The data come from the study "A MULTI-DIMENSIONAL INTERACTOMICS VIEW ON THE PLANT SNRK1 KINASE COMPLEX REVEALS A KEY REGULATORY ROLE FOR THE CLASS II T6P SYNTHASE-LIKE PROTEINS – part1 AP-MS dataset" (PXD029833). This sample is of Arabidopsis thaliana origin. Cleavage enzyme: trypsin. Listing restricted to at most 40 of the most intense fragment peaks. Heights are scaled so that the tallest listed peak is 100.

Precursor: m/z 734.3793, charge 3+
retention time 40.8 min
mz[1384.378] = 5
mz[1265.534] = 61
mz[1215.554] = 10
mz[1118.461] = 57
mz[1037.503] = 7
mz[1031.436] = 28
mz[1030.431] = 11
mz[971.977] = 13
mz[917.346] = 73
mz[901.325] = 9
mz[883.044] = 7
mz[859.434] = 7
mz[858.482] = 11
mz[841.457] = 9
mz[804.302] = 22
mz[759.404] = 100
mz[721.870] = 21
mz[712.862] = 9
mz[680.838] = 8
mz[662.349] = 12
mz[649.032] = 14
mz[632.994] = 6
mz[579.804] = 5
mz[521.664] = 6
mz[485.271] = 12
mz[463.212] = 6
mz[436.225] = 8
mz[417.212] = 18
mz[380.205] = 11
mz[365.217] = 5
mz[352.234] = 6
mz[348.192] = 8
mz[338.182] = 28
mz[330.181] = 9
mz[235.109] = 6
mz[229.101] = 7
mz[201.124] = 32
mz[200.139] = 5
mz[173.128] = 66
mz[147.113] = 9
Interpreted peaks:
147.113 y(1)
365.217 y(3)
662.349 y(6)
759.404 y(7)
380.205 y(7)^2
858.482 y(8)
579.804 y(11)^2
680.838 y(13)^2
485.271 b(4)
841.457 b(7)
1215.554 b(11)
721.870 b(13)^2
200.139 y(2)-18
201.124 y(2)-17
348.192 y(3)-17
352.234 b(3)-18
712.862 b(13)-18^2
Top hit: KLQDGWLSN[+0.9840]GDKVPPAEFAK, probability 0.85 or none of these, probability 0.15
Formula: C100H153N25O31
Theoretical neutral mass: 2200.1164 Da
Precursor mass error: -0.2 ppm
Intensity explained: 37%
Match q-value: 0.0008
Protein match: Peptidyl-prolyl cis-trans isomerase (At1g26550, A0A178WE75)
Location: 62-81
Organism: Arabidopsis thaliana
Neutral mass: 2200.116 Da
Stretches of unproven order: K1-D4, G5-L7, S8-N9, G10-D11, P15-E17, F18-A19